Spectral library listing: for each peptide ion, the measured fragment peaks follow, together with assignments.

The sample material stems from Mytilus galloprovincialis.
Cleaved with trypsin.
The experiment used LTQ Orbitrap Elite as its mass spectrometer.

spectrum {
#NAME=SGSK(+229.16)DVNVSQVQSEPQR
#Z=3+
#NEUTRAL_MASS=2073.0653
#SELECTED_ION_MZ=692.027
145.061;0.102 (b2)
169.097;0.089 (internal VS-H2O)
175.118;0.343 (y1)
181.060;0.100
186.123;0.227 (internal VN-CO)
187.107;0.258 (internal VS)
214.118;0.193 (internal VN)
226.117;0.179 (internal PQ)
230.169;0.465 (tag ion)
253.241;0.356
253.254;0.246
255.248;0.227
255.260;0.232
257.267;0.223
261.268;0.245
330.271;0.089
366.177;0.113
383.203;0.596 (y3-NH3)
388.229;0.092
400.229;0.735 (y3)
431.187;0.289
502.318;0.116 (internal GSK(+229.16))
529.271;0.125 (y4)
560.321;0.277 (internal SK(+229.16)D)
589.348;0.240 (b4)
616.303;0.417 (y5)
617.345;0.239 (internal GSK(+229.16)D)
686.363;0.280
704.375;1.000 (b5)
727.333;0.171 (y6-NH3)
744.361;0.672 (y6)
775.446;0.173 (a6)
803.441;0.200 (b6)
843.429;0.608 (y7)
889.490;0.086 (a7)
917.485;0.481 (b7)
954.463;0.111 (y8-NH3)
971.484;0.336 (y8)
1058.517;0.850 (y9)
1271.621;0.191 (y11)
}
Probability: 99%

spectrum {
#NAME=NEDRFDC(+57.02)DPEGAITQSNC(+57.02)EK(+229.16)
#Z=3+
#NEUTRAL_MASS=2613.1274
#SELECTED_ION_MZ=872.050
119.081;0.041
199.108;0.053 (internal PE-CO)
227.103;0.112 (internal PE)
230.114;0.065 (internal TQ)
230.170;0.230 (tag ion)
251.247;0.083
253.242;0.170
255.248;0.097
255.261;0.122
259.261;0.147
259.274;0.155
284.124;0.129 (internal PEG)
355.160;0.051 (internal PEGA)
359.204;0.046
376.276;0.224 (y1)
505.318;0.148 (y2)
515.218;0.040 (b4)
665.349;0.171 (y3)
694.256;0.041
777.314;0.204 (b6)
779.392;0.118 (y4)
790.366;0.065
809.289;0.062
866.424;0.286 (y5)
977.455;0.077 (y6-NH3)
980.388;0.135
994.481;0.058 (y6)
1000.506;0.100
1034.362;0.041 (b8-H2O)
1035.346;0.094 (b8-NH3)
1052.373;1.000 (b8)
1078.498;0.041 (y7-NH3)
1095.527;0.123 (y7)
1250.465;0.061 (a10)
1278.463;0.042 (b10)
1335.491;0.056 (b11)
1336.475;0.048
1378.529;0.222 (a12)
1406.524;0.061 (b12)
1491.605;0.103
}
Probability: 99%

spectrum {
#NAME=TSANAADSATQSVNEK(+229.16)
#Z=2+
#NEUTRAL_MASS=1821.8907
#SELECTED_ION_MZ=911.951
141.065;0.137 (internal SA-H2O)
159.076;0.144 (internal SA)
161.092;0.313 (a2)
171.076;0.553 (b2-H2O)
186.087;0.650 (internal AN)
189.086;0.304 (b2)
230.113;0.133 (internal TQ)
230.169;0.880 (tag ion)
240.097;0.141
242.112;0.656 (b3-H2O)
253.241;0.947
253.253;0.486
255.260;0.494
257.123;0.390 (internal ANA)
259.261;0.487
259.273;0.454
260.123;0.148 (b3)
273.118;0.199 (internal SAN)
283.139;0.215
299.134;0.183
311.134;0.165
315.176;0.196
327.129;0.138
329.144;0.191
344.155;0.218 (internal SANA)
357.139;0.173 (b4-NH3)
374.165;0.176 (b4)
376.274;0.716 (y1)
400.181;0.149
427.191;0.143 (b5-H2O)
505.317;0.421 (y2)
619.359;1.000 (y3)
718.427;0.455 (y4)
805.459;0.802 (y5)
916.489;0.208 (y6-NH3)
933.520;0.304 (y6)
1034.564;0.503 (y7)
1105.603;0.221 (y8)
1192.633;0.190 (y9)
1307.658;0.246 (y10)
}
Probability: 99%

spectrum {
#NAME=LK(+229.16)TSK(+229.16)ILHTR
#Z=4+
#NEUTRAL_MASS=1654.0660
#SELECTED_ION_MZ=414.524
110.071;0.263 (H immonium)
175.119;0.175 (y1)
229.167;0.038
230.170;1.000 (tag ion)
239.114;0.038
248.181;0.204
251.150;0.058
251.247;0.226
253.254;0.282
255.248;0.534
255.261;0.495
257.255;0.250
257.268;0.198
259.262;0.201
261.269;0.199
276.167;0.098 (y2)
313.244;0.066
330.270;0.171
386.260;0.401
396.200;0.082 (y3-NH3)
444.529;0.138
471.349;0.173 (b2)
526.309;0.172 (y4)
546.345;0.105 (internal K(+229.16)TS)
558.378;0.036 (internal SK(+229.16)I)
639.393;0.088 (y5)
656.429;0.064
659.428;0.055 (b4)
676.451;0.042
772.507;0.041
903.603;0.071 (internal K(+229.16)TSK(+229.16))
988.691;0.159 (a5)
996.652;0.075 (y6)
1016.686;0.173 (b5)
1027.597;0.056
1083.680;0.111 (y7)
1086.725;0.216
1129.766;0.041 (b6)
1184.734;0.139 (y8)
2078.784;0.040
}
Probability: 99%